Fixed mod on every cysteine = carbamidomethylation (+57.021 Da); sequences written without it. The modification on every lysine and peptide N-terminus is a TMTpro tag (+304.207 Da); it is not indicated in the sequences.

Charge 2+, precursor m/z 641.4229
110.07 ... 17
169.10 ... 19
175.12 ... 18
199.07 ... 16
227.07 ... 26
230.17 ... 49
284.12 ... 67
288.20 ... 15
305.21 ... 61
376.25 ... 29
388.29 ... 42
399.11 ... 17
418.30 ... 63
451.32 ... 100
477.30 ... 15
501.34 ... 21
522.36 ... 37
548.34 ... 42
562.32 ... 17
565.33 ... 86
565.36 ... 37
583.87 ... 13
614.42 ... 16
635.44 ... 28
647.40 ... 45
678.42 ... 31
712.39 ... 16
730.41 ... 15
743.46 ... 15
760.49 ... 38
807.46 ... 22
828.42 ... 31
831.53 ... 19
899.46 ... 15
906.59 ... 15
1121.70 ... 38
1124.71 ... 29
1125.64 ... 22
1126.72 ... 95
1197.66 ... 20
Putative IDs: {"ATAVLAK": 0.99}
Elemental formula: C46[13C]14H106N10[15N]4O15 | Precursor error: -0.1 ppm | Intensity explained: 33% | Bonds covered: 6 of 6 | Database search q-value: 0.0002 | Measured neutral mass: 1280.831 Da | Order not shown by the fragments: none
Peak annotations:
305.21 → intact tag
376.25 → b1+
451.32 → y1+
477.30 → b2+
522.36 → y2+
548.34 → b3+
635.44 → y3+
647.40 → b4+
760.49 → b5+
831.53 → b6+
906.59 → y6+

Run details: Biological source: Mus musculus. Recorded for this sample: material: chondrocytes; extract: phosphopeptide enriched (Fe-NTA); fraction: 03. Peptides were produced with trypsin as the protease. Instrument: Orbitrap Fusion Lumos.